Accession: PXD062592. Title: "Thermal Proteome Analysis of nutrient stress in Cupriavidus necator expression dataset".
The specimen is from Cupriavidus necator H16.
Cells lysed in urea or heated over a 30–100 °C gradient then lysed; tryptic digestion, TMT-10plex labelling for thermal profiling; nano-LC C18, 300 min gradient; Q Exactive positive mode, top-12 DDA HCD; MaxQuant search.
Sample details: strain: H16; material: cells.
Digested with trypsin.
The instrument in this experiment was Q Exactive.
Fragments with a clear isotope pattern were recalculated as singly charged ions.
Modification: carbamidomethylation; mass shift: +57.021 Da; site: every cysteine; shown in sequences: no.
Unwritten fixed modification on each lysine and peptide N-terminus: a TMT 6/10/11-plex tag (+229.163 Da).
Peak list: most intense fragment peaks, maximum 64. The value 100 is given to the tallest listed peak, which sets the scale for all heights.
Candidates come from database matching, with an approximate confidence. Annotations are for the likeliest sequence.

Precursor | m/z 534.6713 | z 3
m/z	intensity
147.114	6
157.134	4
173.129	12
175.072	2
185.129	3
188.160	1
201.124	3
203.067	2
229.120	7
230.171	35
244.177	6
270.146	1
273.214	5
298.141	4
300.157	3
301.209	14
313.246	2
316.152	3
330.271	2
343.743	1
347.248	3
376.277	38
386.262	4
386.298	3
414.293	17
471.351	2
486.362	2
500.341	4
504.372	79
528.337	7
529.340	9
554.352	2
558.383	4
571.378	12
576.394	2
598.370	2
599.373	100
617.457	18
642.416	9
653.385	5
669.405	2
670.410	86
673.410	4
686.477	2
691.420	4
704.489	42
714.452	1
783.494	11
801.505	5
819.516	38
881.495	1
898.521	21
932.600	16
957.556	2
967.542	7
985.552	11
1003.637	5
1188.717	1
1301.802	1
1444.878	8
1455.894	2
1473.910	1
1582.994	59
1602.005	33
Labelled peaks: none made
Proposed sequence: not identified
Measured neutral mass: 1600.992 Da